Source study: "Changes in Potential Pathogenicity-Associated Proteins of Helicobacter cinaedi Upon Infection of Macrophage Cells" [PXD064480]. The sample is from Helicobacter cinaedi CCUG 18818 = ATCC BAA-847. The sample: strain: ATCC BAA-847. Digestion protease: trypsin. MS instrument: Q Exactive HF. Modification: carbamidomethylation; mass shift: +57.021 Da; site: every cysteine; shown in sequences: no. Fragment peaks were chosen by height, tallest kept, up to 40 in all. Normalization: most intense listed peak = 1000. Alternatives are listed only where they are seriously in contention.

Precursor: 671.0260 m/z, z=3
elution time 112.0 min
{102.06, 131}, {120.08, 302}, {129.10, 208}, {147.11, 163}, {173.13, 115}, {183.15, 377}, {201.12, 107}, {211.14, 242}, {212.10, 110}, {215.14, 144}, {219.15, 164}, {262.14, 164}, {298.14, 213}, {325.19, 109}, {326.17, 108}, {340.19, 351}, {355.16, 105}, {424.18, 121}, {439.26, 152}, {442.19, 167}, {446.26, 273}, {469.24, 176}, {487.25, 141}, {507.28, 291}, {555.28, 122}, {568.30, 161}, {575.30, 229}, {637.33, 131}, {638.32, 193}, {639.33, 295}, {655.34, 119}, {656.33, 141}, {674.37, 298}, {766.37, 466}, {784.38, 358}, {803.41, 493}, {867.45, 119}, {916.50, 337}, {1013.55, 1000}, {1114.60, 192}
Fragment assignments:
147.11	y1
262.14	y2
446.26	y4
575.30	y5
674.37	y6
803.41	y7
916.50	y8
1013.55	y9
507.28	y9++
1114.60	y10
487.25	b5
655.34	b7
784.38	b8
129.10	y1-H2O
212.10	b2-H2O
325.19	b3-H2O
326.17	b3-NH3
469.24	b5-H2O
637.33	b7-H2O
638.32	b7-NH3
766.37	b8-H2O
173.13	int. IS-CO
183.15	int. PL-CO
201.12	int. IS
211.14	int. PL
215.14	int. TI
298.14	int. PAE
340.19	int. PLE
355.16	int. GPAE
439.26	int. PLEV
568.30	int. PLEVE
639.33	int. PLEVEA
102.06	imm(E)
Candidate: QTISGPAEITPLEVEALDK
How sure: confident, 99%
Next best: -
Modifications: none
Molecular formula: C88H147N21O32
Precursor mass error: +2.0 ppm
Intensity explained: 87%
Backbone bonds with an ion: 12 of 18
Order not shown by the fragments: Q1-G5, P6-A7, A16-L17